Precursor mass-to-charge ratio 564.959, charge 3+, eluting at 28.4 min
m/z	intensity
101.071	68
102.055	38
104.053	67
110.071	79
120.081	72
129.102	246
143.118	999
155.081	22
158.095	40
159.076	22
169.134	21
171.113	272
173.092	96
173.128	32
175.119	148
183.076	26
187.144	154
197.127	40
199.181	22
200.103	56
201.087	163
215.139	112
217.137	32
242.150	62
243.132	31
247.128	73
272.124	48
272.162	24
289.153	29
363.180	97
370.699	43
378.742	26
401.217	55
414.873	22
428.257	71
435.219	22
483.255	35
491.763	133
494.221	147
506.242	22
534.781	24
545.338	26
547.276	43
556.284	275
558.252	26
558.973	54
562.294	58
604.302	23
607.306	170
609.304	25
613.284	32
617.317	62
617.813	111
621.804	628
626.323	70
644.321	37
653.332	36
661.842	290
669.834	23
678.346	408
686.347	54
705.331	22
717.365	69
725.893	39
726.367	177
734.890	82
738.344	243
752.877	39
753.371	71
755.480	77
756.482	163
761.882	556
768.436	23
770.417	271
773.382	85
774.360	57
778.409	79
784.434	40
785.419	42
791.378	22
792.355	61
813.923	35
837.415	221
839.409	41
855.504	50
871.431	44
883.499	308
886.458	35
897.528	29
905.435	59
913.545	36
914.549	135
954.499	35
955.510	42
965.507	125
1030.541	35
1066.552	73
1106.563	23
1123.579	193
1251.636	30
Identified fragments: a2 143.118, y14^2+ 761.882, y12^2+ 661.842, b2 171.113, y6 738.344, y7 837.415, y10 1123.579, y13^2+ 726.367, y5 607.306, int(AE) 201.087, y1 175.119, y4 494.221, y8 965.507, y11-17^2+ 617.813, y3 363.180, int(AE-28) 173.092, y9 1066.552, y14-17^2+ 753.371, y11^2+ 626.323, y13-18^2+ 717.365, imm. Q 101.071, imm. M 104.053, b3 242.150, y11-18^2+ 617.317, y10^2+ 562.294, int(AQ) 200.103, int(AEA) 272.124, y1-17 158.095, y14-18^2+ 752.877, imm. E 102.055, y12-17^2+ 653.332, y8^2+ 483.255, y11 1251.636, int(AE-18) 183.076, b7-18 609.304, b11-18^2+ 534.781, y10-17 1106.563, int(GT) 159.076
Top candidate: GIAEAQGTKVMLMGMR
Confidence in the match: almost certain, 99%
Next best: none close
Modified residues: none
Formula: C70H125N21O21S3
Calculated mass: 1691.8521 Da
Share of listed intensity explained: 50%
Protein match: uroporphyrinogen-III C-methyltransferase (Amuc_0896, B2UQJ4)
Protein positions: 161-176
Taxon: Akkermansia muciniphila

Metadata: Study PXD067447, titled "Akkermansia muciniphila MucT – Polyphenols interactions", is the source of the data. Sample source (organism): Akkermansia muciniphila ATCC BAA-835. Sample conditions: strain: MucT (ATCC BAA-835); material: cells; medium: basal medium; treatment: vehicle control; time: 12 h. The peptides come from proteins digested with trypsin. The instrument was Orbitrap Exploris 480, and the fragmentation method was HCD.